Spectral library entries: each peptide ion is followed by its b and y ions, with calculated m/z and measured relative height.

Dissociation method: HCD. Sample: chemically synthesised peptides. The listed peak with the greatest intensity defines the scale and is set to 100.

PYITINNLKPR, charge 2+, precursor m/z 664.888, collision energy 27
175.119	5 (y1)
261.123	100 (b2)
272.172	43 (y2)
374.207	34 (b3)
400.267	14 (y3)
427.764	2 (y7 2+)
475.255	18 (b4)
478.288	7 (y8 2+)
513.351	6 (y4)
534.830	43 (y9 2+)
588.339	5 (b5)
616.362	29 (y10 2+)
627.394	10 (y5)
702.382	3 (b6)
741.437	41 (y6)
816.425	5 (b7)
854.521	24 (y7)
929.509	7 (b8)
955.568	65 (y8)
1057.604	7 (b9)
1068.652	36 (y9)
1231.716	9 (y10)

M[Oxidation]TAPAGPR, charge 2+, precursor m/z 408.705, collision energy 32
175.119	48 (y1)
249.090	32 (b2)
249.145	45 (y5 2+)
320.127	7 (b3)
329.193	8 (y3)
400.230	19 (y4)
497.283	100 (y5)
568.320	43 (y6)
669.368	10 (y7)

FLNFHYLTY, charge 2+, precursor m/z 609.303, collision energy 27
182.081	99 (y1)
261.160	40 (b2)
283.129	100 (y2)
375.203	10 (b3)
396.213	3 (y3)
411.700	6 (b6 2+)
468.242	4 (b7 2+)
518.766	13 (b8 2+)
522.271	1 (b4)
535.769	1 (y8 2+)
559.276	2 (y4)
659.330	19 (b5)
696.335	13 (y5)
822.393	48 (b6)
843.404	11 (y6)
935.477	86 (b7)
957.446	82 (y7)
1036.525	51 (b8)
1070.531	16 (y8)

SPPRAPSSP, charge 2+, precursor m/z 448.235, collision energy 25
116.071	94 (y1)
185.092	33 (b2)
203.103	22 (y2)
390.704	13 (b8 2+)
404.719	25 (y8 2+)
509.283	14 (b5)
693.368	22 (b7)
711.378	81 (y7)
780.400	100 (b8)

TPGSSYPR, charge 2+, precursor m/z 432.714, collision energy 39
175.119	11 (y1)
199.108	7 (b2)
272.172	15 (y2)
382.190	11 (y7 2+)
435.235	7 (y3)
522.267	14 (y4)
609.299	28 (y5)
666.321	100 (y6)
763.373	9 (y7)